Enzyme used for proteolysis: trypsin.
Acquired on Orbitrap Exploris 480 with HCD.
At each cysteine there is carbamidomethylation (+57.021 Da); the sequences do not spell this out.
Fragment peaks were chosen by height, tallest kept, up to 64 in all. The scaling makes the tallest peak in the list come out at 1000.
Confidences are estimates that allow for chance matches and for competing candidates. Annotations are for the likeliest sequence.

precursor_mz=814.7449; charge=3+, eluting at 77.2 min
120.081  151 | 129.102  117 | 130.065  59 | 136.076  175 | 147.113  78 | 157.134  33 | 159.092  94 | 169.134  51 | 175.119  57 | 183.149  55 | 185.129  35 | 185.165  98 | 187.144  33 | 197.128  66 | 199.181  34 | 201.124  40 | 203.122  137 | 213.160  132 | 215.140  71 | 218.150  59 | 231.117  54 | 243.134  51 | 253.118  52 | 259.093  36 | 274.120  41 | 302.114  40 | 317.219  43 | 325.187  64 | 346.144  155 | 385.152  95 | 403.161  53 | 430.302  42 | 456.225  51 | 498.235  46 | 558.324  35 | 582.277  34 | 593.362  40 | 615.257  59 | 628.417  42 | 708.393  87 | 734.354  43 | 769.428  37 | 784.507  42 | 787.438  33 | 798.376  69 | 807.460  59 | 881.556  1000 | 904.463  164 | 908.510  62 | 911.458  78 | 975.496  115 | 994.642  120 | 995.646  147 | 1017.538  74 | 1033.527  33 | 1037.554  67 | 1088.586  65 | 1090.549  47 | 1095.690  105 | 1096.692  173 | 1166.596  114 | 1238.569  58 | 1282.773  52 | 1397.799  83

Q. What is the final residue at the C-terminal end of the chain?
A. That is lysine (K).

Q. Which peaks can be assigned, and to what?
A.
* 147.113 = y1 +K
* 218.150 = y2 +A
* 317.219 = y3 +V
* 430.302 = y4 +L
* 593.362 = y5 +Y
* 708.393 = y6 +D
* 807.460 = y7 +V
* 908.510 = y8 +T
* 1037.554 = y9 +E
* 1166.596 = y10 +E
* 213.160 = b2 +VI
* 787.438 = b8
* 129.102 = y1-H2O
* 201.124 = y2-NH3
* 769.428 = b8-H2O
* 185.165 = a2
* 136.076 = immonium Y

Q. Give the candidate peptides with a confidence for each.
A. VIIAM(ox)GSVCDTIEETVDYLVAK (99%)
Likely co-fragmented peptide: MVDWTIPGVAVILGR/2 at m/z 813.96, with y1 175.119, b2 231.117, b3 346.144, y6 628.417, y8 784.507, y9 881.556, y10 994.642, y11 1095.690